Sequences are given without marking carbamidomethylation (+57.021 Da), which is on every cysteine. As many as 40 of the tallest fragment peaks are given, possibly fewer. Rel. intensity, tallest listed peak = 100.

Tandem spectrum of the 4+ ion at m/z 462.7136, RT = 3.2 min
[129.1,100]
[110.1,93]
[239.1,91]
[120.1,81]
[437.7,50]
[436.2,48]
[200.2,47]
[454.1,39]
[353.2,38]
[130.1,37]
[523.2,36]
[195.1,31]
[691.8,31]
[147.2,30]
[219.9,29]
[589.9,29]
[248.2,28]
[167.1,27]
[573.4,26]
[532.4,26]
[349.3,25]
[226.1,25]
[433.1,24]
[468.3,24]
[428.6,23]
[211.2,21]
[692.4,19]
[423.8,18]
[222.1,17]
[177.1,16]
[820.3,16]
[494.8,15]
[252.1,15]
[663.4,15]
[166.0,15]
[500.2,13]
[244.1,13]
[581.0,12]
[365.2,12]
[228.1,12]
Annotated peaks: immonium H = 110.1 | immonium F = 120.1 | y1-H2O+ = 129.1 | y1+ = 147.2 | b3++ = 177.1 | a2+ = 211.2 | b2+ = 239.1 | y2+ = 248.2 | y3+ = 349.3 | b3+ = 353.2 | y4+ = 436.2 | y8++ = 468.3 | b5+ = 523.2 | y9++ = 532.4 | y5+ = 573.4 | y10-H2O++ = 581.0 | y10++ = 589.9 | y11++ = 663.4 | y12++ = 691.8 | y7+ = 820.3
Peptide candidates:
1. THNIGFDKDSCHSTTK (confidence 99%)
Modified residues: only the fixed ones
Elemental formula: C76H118N24O28S
Calculated mass: 1846.8268 Da
Error: -0.8 ppm
Bonds covered: 13 of 15
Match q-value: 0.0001
Observed mass: 1846.825 Da
Order not fixed by the main ion series: T1-H2, S10-C11

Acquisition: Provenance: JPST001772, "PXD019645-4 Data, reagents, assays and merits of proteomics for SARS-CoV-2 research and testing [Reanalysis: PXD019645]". Protease: trypsin. What were the spectra measured on? Orbitrap Fusion Lumos. Fragments were measured at unit resolution, so match them within 0.5 m/z.